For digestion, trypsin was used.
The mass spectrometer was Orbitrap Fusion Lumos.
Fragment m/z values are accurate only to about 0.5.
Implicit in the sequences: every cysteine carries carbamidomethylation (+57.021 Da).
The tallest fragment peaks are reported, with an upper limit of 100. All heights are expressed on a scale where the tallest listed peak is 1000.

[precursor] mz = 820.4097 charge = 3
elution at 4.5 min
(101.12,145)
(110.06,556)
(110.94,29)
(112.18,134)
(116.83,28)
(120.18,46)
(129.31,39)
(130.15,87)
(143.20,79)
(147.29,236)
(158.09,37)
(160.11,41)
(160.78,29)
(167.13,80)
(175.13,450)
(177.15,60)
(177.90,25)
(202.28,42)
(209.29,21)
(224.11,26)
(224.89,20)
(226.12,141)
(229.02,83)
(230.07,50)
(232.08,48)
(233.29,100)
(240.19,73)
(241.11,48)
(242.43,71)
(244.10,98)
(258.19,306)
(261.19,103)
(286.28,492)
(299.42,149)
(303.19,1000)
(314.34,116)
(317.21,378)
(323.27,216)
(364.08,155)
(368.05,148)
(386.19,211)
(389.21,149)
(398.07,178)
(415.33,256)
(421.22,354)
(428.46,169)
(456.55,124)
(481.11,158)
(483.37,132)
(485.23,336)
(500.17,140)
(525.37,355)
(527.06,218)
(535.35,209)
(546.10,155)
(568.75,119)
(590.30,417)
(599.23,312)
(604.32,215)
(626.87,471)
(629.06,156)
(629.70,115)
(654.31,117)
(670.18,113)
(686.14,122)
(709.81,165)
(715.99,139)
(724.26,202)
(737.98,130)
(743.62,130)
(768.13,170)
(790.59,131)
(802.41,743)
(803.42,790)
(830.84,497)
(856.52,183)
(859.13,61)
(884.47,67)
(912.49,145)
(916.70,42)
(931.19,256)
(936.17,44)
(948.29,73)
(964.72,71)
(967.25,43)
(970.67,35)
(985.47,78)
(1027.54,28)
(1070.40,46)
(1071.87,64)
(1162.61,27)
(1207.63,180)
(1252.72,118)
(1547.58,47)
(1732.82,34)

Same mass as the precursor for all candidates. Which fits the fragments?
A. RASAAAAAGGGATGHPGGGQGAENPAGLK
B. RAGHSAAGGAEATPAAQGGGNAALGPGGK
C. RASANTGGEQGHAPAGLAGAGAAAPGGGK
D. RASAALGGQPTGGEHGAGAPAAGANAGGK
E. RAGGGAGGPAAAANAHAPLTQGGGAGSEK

A
b and y ion matches: 30 for A, 9 for B, 12 for C, 14 for D and 8 for E.

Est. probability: 99%
Ion assignments: imm. H 110.06, y1-NH3 130.15, y1 147.29, b3++ 158.09, b5++ 229.02, y3 317.21, b9++ 364.08, b4-H2O 368.05, b4 386.19, b11++ 421.22, y5 485.23, y6 or b7 599.23, b15++ 604.32, y14++ 626.87, b8 670.18, b18++ 709.81, y26+++ 715.99, y16++ 724.26, b20++ 802.41, b21++ 830.84, y9 856.52, a12 884.47, b12 912.49, y22++ or b23++ 931.19, a13 985.47, b25-H2O++ 1027.54, b14 1070.40, b26++ 1071.87, b15 1207.63, y14 1252.72, y17 1547.58, y20 1732.82